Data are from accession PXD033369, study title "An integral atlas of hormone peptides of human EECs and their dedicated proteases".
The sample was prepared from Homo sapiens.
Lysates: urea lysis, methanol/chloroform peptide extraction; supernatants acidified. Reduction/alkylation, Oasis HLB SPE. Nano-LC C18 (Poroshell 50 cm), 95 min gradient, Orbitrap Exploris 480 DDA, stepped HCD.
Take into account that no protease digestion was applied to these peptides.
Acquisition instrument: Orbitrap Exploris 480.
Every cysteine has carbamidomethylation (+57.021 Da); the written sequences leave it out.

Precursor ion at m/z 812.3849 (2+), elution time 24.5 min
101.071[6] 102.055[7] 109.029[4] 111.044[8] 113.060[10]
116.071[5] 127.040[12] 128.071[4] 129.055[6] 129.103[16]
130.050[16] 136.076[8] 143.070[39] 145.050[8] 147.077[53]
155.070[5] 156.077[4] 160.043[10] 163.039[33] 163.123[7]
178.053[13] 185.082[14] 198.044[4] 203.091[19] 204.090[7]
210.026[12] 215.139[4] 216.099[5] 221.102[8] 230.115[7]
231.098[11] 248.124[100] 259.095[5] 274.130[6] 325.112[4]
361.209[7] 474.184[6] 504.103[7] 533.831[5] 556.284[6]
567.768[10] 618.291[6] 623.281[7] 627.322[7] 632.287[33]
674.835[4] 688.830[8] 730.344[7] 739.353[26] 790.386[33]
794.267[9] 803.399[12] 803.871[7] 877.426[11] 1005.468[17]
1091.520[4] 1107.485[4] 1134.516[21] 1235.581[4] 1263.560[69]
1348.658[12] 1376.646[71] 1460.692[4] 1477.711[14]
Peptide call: GVENRAYSQEEITQ
How sure: confident
Alternatives: none found
Elemental formula: C67H106N20O27; Calculated monoisotopic mass: 1622.7536 Da; Precursor error: +1.0 ppm; Bonds covered: 9 of 13; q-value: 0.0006; Taxon: Homo sapiens; Precursor neutral mass: 1622.755 Da
Annotated peaks: 101.07: imm Q, 102.06: imm E, 129.10: a2, 130.05: y1-NH3, 136.08: imm Y, 147.08: y1, 215.14: internal-IT, 216.10: internal-SQ, 230.12: y2-H2O, 231.10: y2-NH3, 248.12: y2, 259.10: internal-EE, 361.21: y3, 474.18: internal-SQEE, 556.28: b5, 567.77: b10++, 623.28: b11-H2O++, 627.32: b6, 632.29: b11++, 688.83: b12++, 730.34: b13-H2O++, 739.35: b13++, 790.39: b7, 803.87: parent-NH3++, 877.43: b8, 1005.47: b9, 1134.52: b10, 1263.56: b11, 1348.66: a12, 1376.65: b12, 1477.71: b13